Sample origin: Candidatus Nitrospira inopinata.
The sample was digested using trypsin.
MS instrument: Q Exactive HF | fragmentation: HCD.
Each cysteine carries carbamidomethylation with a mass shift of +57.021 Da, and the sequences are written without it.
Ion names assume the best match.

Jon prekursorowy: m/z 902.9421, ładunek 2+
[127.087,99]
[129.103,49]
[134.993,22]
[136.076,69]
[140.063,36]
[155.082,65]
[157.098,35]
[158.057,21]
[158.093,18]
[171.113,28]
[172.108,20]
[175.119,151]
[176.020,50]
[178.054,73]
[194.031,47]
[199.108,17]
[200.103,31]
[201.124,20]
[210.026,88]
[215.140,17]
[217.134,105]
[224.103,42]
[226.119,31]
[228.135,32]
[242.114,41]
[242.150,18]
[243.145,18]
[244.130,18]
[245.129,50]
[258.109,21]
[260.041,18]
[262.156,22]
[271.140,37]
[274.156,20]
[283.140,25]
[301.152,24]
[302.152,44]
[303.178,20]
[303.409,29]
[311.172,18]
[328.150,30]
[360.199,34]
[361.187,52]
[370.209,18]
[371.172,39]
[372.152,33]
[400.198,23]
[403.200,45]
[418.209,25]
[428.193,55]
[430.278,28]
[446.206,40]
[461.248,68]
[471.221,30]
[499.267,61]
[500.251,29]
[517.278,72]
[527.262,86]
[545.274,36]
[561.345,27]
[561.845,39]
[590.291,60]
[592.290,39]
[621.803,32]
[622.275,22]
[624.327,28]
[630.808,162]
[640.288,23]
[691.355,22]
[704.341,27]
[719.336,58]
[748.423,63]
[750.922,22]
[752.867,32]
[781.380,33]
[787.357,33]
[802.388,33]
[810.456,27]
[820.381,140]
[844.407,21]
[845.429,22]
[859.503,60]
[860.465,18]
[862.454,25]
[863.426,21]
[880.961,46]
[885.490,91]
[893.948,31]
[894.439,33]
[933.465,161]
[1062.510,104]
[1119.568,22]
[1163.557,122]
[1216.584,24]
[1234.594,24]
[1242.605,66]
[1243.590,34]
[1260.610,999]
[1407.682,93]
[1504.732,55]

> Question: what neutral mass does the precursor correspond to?
Neutral mass = 2 × (m/z − 1.00728) = 1803.870 Da.

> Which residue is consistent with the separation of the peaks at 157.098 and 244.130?
The residue matching the gap of 87.032 is serine (S), residue mass 87.032.

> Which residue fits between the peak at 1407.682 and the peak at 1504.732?
The gap amounts to 97.050; the matching residue is proline (P) at residue mass 97.053.

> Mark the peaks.
y1 +R at 175.119 | y2 +Q at 303.178 | y3 +G at 360.199 | y4 +T at 461.248 | y5 +E at 590.291 | y6 +E at 719.336 | y7 +T at 820.381 | y8 +L at 933.465 | y9 +E at 1062.510 | y10 +T at 1163.557 | y11 +P at 1260.610 | y11^2 at 630.808 | y12 +F at 1407.682 | y12^2 at 704.341 | y13 +P at 1504.732 | y13^2 at 752.867 | y14^2 +G at 781.380 | b2 +VG at 157.098 | b3 +S at 244.130 | b4 +G at 301.152 | b6 +PF at 545.274 | y1-NH3 at 158.093 | y11-H2O at 1242.605 | y11-NH3 at 1243.590 | y11-H2O^2 at 621.803 | y16-H2O^2 at 844.407 | b3-H2O at 226.119 | b4-H2O at 283.140 | b6-H2O at 527.262 | a2 at 129.103 | a6 at 517.278 | GP-CO internal at 127.087 | GP internal at 155.082 | PT-CO internal at 171.113 | PT internal at 199.108 | LT internal at 215.140 | PF-CO internal at 217.134 | SGP-H2O internal at 224.103 | SGP internal at 242.114 | PF internal at 245.129 | GPF internal at 302.152 | PTE internal at 328.150

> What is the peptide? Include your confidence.
- VGSGPFPTELTEETGQR | 0.99